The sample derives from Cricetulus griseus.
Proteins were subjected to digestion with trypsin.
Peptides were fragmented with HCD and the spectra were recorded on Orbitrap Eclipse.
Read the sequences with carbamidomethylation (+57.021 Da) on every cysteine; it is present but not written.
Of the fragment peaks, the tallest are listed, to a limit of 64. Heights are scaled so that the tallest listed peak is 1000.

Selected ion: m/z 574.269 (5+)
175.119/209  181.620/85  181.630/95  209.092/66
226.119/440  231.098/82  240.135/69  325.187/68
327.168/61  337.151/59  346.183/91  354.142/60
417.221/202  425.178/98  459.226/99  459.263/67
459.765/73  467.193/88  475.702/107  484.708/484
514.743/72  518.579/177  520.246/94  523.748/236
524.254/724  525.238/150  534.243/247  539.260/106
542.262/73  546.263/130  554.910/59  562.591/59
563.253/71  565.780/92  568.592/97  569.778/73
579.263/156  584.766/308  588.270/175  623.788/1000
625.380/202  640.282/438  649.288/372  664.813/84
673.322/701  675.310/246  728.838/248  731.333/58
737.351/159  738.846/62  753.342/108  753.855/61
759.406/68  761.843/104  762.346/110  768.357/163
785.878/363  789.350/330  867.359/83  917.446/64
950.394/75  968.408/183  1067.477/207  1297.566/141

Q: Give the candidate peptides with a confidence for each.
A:
* KGHEENGDTVTEPQVAEEKNEEANGR 99%

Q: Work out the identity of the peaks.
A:
175.119: y1
346.183: y3
417.221: y4
546.263: y5
675.310: y6
789.350: y7
917.446: y8
459.226: y8²⁺
523.748: y9²⁺
588.270: y10²⁺
623.788: y11²⁺
673.322: y12²⁺
737.351: y13²⁺
785.878: y14²⁺
524.254: y14³⁺
867.359: b8
968.408: b9
484.708: b9²⁺
1067.477: b10
534.243: b10²⁺
584.766: b11²⁺
1297.566: b12
649.288: b12²⁺
761.843: b14²⁺
514.743: y9-H2O²⁺
579.263: y10-H2O²⁺
664.813: y12-NH3²⁺
728.838: y13-NH3²⁺
563.253: b5-H2O
425.178: b8-H2O²⁺
950.394: b9-H2O
475.702: b9-H2O²⁺
525.238: b10-H2O²⁺
640.282: b12-H2O²⁺
226.119: int. PQ
231.098: int. TE
325.187: int. PQV
762.346: b14²⁺ isotope